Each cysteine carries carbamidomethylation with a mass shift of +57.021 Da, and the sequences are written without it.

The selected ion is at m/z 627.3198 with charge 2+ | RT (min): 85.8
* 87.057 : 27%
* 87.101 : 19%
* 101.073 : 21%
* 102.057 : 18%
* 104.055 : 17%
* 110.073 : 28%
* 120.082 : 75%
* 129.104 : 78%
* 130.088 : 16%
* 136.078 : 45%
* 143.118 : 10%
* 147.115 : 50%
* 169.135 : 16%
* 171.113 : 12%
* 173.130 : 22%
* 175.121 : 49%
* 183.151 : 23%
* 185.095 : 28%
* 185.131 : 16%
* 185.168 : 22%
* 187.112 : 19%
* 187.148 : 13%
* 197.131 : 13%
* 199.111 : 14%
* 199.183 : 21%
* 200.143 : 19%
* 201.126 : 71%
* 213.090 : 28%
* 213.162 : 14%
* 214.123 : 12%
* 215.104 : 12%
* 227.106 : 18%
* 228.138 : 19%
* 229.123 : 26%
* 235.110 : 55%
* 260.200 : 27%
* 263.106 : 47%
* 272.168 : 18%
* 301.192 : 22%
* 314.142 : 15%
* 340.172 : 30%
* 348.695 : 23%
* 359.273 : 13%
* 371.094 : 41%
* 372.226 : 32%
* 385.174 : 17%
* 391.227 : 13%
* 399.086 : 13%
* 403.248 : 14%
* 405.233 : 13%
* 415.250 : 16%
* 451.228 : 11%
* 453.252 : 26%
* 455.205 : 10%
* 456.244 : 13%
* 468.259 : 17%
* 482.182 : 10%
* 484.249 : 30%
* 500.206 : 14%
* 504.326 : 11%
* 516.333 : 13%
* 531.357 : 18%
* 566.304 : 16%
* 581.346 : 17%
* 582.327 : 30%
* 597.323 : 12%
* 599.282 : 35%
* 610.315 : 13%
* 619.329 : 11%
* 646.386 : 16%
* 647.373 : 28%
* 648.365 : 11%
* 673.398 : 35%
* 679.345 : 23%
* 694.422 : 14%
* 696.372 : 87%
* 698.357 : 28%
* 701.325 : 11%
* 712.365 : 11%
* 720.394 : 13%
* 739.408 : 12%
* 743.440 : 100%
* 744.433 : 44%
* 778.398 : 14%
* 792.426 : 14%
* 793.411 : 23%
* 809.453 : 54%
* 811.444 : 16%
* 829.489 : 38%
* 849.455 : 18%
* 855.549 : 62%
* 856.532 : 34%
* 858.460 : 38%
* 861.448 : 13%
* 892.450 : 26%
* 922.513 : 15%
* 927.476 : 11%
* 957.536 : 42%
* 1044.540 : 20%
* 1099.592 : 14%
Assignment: DFVNMMLGK(+43.01)R
Match probability: 0.40
Alternatives: anything else (confidence 0.60)
Neutral mass: 1252.625 Da
Ion assignments: 87.057 -> imm(N) | 104.055 -> imm(M) | 120.082 -> imm(F) | 175.121 -> y1 | 235.110 -> a2 | 263.106 -> b2 | 403.248 -> y3 | 516.333 -> y4 | 647.373 -> y5 | 892.450 -> y7

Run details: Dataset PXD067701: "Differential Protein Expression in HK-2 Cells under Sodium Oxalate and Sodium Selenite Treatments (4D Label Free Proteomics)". The sample was taken from Homo sapiens. Recorded for this sample: strain: HK-2; material: cells. Proteins were cut into peptides with trypsin. How were the spectra acquired? On Q Exactive, using HCD.